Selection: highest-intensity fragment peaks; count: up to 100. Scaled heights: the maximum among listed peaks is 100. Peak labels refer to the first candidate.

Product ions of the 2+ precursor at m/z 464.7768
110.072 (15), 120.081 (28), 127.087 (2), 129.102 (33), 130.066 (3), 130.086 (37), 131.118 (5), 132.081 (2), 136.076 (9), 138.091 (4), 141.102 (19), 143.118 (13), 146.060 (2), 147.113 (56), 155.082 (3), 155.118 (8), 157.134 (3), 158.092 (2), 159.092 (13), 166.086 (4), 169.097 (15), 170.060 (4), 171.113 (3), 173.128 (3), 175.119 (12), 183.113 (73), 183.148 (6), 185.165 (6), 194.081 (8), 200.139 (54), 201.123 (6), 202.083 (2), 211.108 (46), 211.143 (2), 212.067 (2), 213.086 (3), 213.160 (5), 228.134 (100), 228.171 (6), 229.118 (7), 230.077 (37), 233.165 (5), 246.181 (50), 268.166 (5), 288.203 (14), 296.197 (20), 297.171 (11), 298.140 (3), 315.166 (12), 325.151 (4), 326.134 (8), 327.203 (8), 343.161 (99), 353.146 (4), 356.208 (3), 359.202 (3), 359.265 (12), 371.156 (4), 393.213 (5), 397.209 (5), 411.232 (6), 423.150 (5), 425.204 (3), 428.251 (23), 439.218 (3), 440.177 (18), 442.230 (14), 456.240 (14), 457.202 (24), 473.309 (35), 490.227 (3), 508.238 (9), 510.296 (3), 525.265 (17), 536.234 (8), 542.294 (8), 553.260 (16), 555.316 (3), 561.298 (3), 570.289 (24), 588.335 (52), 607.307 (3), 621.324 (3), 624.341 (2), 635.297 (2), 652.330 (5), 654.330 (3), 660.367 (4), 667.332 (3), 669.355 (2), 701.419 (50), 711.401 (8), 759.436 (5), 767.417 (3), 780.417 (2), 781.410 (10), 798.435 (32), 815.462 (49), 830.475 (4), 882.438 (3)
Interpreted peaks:
y1: 147.113
y2: 246.181
y3: 359.265
y4: 473.309
y5: 588.335
y6: 701.419
y7: 815.462
b2: 228.134
b5: 570.289
y1-H2O: 129.102
y1-NH3: 130.086
y2-H2O: 228.171
y7-NH3: 798.435
b2-NH3: 211.108
b4-NH3: 439.218
b5-NH3: 553.260
a2: 200.139
a5: 542.294
int IV-CO: 185.165
int ID-CO: 201.123
int DN-CO: 202.083
int IV: 213.160
int ID: 229.118
int DN: 230.077
int NIV: 327.203
int NID: 343.161
int DNIV: 442.230
int NIDN: 457.202
ID: LNIDNIVK - 99%
PTMs: none
Chemical formula: C41H73N11O13
Theoretical neutral mass: 927.5389 Da
Error: +0.1 ppm
Intensity explained: 61%
Backbone bonds with an ion: 7 of 7
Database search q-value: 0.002
Measured neutral mass: 927.539 Da
Cleavage: one end was not made by the enzyme
Order not shown by the fragments: none

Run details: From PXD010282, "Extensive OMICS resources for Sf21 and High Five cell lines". Organisms in this study: Spodoptera frugiperda and Trichoplusia ni. Recorded for this sample: strain: Sf21; material: cells; extract: tryptic peptides, high pH reversed-phase prefractionated; method: MaxQuant Andromeda peak list, HCD FTMS. Digested with trypsin. Processing: isotope clusters collapsed and converted to charge 1; other peaks left as measured.